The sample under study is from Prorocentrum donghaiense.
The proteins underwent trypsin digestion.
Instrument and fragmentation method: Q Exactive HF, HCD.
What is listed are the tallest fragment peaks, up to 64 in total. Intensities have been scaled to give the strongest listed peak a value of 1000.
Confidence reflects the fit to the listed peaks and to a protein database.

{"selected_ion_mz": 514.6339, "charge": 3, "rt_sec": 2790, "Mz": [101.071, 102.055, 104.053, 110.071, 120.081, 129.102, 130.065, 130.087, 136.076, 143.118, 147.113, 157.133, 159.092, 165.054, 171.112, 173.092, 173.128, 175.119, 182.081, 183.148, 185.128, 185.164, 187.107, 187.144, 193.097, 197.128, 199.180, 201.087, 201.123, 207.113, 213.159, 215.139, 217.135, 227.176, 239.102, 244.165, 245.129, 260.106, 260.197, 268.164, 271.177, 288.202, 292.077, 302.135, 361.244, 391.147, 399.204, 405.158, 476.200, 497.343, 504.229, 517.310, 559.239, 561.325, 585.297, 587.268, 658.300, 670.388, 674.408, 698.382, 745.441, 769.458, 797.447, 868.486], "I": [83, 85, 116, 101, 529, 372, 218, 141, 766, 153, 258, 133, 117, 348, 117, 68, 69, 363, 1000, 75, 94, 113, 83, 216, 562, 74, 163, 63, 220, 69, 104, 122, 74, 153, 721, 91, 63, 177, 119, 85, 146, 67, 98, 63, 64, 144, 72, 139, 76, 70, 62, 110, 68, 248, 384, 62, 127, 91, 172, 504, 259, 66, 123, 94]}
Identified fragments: 147.113 y1 +K | 260.197 y2 +I | 361.244 y3 +T | 561.325 y5 +AE | 674.408 y6 +L | 745.441 y7 +A | 585.297 b5 | 698.382 b6 +L | 797.447 b7 +V | 868.486 b8 +A | 129.102 y1-H2O | 130.087 y1-NH3 | 120.081 b2-NH3 2+ | 670.388 a6 | 769.458 a7 | 302.135 internal AET | 102.055 immonium E
Sequence: VRAEELVALAETIK [very high]
Formula: C68H120N18O22; Intensity explained: 30%; Bonds covered: 8 of 13; Protein match: Uncharacterized protein (PCOR1329_LOCUS46423, A0ABN9U9C6); Location: 302-315; Observed mass: 1540.880 Da